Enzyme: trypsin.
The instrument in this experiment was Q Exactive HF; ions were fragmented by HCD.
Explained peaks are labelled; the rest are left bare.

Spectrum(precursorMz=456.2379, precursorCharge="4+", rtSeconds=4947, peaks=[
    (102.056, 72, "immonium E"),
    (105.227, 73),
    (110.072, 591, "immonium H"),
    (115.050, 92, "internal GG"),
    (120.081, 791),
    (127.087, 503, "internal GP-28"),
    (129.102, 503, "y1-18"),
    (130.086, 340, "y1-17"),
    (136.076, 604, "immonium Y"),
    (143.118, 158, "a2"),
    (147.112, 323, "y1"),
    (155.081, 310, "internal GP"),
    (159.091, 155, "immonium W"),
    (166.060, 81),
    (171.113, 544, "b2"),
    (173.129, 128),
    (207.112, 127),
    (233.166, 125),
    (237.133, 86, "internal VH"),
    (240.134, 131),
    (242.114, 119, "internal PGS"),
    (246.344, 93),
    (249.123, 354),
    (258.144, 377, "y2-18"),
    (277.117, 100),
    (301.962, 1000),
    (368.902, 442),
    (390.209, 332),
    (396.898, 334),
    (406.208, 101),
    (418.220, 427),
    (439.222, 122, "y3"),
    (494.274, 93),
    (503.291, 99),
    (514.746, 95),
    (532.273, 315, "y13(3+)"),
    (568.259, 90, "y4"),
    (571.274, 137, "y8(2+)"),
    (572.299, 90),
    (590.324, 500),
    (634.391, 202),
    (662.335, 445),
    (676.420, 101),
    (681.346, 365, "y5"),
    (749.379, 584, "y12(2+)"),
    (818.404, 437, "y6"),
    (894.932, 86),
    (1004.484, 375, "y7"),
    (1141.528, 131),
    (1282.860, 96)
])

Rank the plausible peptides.
LGGPGSIVHWHLEYEK
Match probability: 99%

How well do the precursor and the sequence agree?
Calc. m/z 456.2375, error +0.8 ppm.

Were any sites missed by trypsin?
None were missed.

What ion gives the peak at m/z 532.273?
m/z 532.273 is identified as y13(3+), representing the last 13 residues (PGSIVHWHLEYEK), charge 3+.

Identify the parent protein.
MLP-like protein 28 (MLP28, Q9SSK9), residues 290 to 305 (other genes whose proteins hold it: 3).